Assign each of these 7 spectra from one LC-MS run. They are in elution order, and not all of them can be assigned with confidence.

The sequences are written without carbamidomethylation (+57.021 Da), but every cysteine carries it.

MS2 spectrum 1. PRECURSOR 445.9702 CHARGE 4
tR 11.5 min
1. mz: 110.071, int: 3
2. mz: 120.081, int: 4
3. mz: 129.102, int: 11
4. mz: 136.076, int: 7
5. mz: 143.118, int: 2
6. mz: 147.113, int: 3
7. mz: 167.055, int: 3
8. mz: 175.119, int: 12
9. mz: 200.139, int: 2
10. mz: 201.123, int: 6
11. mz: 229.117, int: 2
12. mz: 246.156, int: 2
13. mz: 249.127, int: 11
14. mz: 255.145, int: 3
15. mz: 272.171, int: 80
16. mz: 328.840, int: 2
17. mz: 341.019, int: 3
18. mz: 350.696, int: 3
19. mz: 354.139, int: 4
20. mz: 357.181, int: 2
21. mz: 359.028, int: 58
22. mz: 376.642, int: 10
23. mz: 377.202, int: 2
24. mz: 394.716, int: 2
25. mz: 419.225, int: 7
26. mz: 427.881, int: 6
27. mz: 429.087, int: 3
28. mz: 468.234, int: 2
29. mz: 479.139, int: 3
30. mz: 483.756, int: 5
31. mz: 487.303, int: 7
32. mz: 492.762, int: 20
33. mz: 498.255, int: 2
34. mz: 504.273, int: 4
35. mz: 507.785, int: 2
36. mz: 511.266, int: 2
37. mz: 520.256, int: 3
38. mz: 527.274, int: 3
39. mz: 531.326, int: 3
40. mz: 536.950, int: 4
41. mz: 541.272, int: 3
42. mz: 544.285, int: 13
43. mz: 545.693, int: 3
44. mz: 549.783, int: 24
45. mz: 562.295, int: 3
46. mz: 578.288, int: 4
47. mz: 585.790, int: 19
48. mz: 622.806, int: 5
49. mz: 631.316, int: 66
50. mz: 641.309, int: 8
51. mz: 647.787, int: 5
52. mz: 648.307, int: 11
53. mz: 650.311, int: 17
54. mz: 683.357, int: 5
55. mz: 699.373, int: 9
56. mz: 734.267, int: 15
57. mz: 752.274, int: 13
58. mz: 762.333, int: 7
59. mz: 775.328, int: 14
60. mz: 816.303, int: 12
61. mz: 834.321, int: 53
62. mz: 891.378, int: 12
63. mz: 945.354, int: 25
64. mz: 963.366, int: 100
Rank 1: unknown

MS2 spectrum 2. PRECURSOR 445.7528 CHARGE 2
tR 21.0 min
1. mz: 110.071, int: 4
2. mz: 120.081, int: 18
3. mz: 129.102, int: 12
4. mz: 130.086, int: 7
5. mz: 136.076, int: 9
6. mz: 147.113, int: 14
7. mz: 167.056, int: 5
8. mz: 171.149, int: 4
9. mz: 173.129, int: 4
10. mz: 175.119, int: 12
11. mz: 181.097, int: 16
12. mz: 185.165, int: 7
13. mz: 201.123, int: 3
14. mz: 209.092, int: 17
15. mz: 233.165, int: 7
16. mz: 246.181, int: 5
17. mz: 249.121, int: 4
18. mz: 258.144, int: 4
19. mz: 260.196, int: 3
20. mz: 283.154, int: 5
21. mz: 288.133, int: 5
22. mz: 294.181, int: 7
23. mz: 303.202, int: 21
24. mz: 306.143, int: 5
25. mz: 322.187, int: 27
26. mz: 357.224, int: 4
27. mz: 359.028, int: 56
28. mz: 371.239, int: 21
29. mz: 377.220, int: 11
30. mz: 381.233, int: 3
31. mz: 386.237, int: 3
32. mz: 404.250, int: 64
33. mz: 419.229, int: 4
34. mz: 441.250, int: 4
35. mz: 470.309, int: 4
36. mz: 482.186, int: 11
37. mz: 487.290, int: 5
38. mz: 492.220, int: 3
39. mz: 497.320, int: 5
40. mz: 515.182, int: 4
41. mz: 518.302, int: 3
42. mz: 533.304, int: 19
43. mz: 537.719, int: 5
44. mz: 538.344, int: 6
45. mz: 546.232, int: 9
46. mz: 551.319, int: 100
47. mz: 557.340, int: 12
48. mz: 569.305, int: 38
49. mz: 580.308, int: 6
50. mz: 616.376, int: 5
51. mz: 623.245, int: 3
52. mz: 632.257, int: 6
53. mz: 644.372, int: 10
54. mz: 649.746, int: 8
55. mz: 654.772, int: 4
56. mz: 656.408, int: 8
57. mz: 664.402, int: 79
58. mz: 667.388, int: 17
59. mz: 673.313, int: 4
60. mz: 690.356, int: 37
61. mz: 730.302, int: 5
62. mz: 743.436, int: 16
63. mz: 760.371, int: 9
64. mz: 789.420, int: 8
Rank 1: EPLFTGVK - 99%
Modified residues: none; Elemental formula: C42H67N9O12; Residues whose order the peaks leave open: none
Labelled peaks: 551.319 is y5, 664.402 is y6, 404.250 is y4, 303.202 is y3, 533.304 is y5-18, 120.081 is immonium F, 209.092 is b2-18, 147.113 is y1, 129.102 is y1-18, 130.086 is y1-17, 246.181 is y2, 306.143 is internal FTG, 288.133 is internal FTG-18, 258.144 is internal TGV, 419.229 is internal LFTG, 381.233 is y7^2+, 386.237 is y4-18

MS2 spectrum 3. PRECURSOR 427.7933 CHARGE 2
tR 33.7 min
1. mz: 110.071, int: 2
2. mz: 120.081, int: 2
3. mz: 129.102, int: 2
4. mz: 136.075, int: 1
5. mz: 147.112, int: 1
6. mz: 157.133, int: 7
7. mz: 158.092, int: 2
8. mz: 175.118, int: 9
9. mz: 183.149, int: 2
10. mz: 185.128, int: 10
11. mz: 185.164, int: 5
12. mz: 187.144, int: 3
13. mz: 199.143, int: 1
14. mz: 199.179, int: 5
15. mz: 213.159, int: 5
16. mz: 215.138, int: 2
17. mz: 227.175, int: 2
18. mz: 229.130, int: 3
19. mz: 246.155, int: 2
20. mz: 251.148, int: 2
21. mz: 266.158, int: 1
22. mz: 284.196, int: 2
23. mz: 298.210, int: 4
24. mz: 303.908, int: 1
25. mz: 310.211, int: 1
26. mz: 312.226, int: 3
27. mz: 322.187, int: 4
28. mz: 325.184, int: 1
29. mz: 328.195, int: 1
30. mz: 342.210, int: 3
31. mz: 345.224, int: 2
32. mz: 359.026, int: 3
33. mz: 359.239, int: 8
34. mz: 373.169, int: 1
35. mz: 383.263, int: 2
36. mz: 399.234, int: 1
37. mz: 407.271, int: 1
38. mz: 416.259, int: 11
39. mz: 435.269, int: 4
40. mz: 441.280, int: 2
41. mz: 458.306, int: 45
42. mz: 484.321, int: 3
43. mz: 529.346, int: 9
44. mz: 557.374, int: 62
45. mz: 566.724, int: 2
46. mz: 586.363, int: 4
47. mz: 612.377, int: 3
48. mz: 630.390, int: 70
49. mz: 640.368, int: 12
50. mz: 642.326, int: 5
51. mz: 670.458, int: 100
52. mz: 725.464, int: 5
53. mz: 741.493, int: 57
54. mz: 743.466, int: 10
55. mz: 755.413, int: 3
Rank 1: LAILVLGR - 45%; or LAIVLLGR - 35%
The order of two neighbouring residues is in doubt.
Labelled peaks, taking the likeliest candidate: 670.458 is y6, 557.374 is y5, 741.493 is y7, 185.128 is b2, 175.118 is y1, 157.133 is a2, 199.179 is internal IL-28, 185.164 is internal LV-28, 213.159 is internal LV, 298.210 is b3, 345.224 is y3, 383.263 is internal LVLG, 227.175 is internal IL, 158.092 is y1-17, 328.195 is y3-17

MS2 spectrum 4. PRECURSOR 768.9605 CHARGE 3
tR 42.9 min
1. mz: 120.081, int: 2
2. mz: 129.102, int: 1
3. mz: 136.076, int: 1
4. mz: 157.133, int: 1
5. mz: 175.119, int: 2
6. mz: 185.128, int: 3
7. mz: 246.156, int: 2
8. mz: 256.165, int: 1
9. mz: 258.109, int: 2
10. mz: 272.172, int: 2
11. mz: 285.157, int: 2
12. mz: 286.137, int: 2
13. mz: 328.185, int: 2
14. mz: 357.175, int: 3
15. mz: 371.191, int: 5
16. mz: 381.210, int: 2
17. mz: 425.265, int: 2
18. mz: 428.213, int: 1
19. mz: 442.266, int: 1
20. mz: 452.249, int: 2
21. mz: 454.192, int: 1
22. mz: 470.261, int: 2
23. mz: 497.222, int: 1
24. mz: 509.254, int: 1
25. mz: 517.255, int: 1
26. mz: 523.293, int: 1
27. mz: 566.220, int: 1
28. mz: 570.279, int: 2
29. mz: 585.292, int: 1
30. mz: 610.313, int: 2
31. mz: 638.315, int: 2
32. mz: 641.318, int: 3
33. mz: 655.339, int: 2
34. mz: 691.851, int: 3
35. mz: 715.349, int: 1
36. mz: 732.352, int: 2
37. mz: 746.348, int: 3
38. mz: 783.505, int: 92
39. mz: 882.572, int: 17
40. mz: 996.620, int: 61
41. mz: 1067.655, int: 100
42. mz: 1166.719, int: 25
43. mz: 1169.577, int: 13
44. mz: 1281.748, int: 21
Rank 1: no confident match

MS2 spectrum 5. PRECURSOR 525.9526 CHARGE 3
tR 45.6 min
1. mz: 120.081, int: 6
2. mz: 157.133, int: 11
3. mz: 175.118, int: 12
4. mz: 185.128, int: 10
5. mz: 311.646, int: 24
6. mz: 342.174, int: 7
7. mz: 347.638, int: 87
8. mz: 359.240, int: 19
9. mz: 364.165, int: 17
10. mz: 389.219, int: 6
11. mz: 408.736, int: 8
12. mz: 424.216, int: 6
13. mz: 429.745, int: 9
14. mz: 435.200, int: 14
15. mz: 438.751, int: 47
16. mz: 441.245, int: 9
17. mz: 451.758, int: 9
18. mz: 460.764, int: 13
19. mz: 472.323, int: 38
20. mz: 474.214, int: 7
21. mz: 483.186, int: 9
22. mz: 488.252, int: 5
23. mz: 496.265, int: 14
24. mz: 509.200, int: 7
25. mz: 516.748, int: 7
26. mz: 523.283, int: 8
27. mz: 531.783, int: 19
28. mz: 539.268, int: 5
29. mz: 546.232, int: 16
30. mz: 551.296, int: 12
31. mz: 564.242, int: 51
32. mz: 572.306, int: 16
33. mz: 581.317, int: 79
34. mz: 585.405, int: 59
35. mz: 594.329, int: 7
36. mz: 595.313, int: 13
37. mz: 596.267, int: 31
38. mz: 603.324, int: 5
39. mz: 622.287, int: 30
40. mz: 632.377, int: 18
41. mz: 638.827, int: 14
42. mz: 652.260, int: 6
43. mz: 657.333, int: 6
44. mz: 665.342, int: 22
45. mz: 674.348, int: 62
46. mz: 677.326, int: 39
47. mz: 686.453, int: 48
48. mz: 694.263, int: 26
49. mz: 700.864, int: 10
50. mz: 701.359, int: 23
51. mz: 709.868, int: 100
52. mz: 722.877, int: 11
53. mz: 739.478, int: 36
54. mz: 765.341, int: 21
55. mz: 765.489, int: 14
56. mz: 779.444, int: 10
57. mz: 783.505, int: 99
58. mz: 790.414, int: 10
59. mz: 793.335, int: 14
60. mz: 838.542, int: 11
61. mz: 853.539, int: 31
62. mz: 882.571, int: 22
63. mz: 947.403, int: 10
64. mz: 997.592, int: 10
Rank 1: not identified
Some peaks fit a peptide that may have been co-isolated: VNAGVVMNLIEACGK [z=3] - 364.165 is y3, 435.200 is y4, 441.245 is b5, 564.242 is y5, 677.326 is y6, 790.414 is y7

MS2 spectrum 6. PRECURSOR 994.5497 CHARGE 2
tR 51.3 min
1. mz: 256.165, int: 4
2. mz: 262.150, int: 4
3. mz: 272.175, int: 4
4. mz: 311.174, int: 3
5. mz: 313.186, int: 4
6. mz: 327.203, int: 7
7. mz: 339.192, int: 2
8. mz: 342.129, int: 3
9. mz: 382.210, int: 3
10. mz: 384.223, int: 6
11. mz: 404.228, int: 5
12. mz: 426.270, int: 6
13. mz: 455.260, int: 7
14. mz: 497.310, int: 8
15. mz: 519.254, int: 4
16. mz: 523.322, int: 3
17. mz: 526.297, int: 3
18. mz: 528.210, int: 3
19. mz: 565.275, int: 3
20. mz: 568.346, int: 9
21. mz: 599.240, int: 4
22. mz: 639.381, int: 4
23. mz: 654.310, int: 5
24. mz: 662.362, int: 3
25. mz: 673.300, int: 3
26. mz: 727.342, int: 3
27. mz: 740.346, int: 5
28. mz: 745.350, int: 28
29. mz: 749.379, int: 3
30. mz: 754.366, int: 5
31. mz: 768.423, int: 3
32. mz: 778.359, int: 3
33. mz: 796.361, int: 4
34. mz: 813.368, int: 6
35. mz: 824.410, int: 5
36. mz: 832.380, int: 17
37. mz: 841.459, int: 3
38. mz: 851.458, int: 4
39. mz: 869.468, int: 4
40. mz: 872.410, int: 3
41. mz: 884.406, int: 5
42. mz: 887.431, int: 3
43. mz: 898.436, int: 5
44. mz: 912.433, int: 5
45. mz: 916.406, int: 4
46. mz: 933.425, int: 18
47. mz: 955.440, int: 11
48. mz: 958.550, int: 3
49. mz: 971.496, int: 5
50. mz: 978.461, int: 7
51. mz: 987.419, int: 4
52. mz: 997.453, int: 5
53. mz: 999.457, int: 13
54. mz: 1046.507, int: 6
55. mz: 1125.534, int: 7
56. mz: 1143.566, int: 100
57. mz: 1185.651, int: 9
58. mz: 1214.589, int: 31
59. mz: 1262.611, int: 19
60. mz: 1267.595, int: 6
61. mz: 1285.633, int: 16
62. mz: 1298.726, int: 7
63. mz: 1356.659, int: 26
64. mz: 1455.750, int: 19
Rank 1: unknown

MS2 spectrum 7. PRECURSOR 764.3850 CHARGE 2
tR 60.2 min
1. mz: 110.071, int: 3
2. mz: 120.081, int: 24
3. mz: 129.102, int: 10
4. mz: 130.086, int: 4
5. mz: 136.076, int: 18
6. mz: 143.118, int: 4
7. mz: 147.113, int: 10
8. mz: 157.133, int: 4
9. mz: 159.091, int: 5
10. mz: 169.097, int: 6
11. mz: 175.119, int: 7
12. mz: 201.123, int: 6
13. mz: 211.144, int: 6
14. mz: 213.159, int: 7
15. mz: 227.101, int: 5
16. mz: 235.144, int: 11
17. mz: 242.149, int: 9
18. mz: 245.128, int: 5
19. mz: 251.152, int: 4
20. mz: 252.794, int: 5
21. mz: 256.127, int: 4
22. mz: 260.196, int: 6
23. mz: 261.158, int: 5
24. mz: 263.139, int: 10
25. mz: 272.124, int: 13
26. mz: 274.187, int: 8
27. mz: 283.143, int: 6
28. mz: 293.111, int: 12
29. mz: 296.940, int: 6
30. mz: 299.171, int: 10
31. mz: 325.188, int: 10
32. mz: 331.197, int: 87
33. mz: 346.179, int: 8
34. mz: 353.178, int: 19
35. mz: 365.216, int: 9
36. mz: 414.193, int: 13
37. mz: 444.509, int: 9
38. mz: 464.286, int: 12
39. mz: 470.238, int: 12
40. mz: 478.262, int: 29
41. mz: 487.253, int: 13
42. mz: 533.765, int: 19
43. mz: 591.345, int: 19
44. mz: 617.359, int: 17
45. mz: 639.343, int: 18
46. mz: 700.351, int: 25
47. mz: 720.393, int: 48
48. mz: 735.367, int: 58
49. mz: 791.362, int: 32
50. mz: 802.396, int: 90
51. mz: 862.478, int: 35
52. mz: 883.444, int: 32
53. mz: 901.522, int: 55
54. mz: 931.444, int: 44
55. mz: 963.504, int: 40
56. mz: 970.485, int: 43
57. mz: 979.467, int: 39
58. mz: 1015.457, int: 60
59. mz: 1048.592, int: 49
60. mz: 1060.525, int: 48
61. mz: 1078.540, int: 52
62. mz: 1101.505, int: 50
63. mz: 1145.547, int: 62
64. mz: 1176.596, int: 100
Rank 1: not identified

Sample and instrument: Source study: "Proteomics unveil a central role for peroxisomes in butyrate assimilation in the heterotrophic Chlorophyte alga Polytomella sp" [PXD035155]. The analysed material came from Polytomella sp. SAG 198.80. Conditions of this sample: strain: SAG 198.80; material: cells; medium: HBP medium with butyrate (1 gC/L); time: exponential growth phase. Peptides were generated by digestion with trypsin. Run on Q Exactive HF.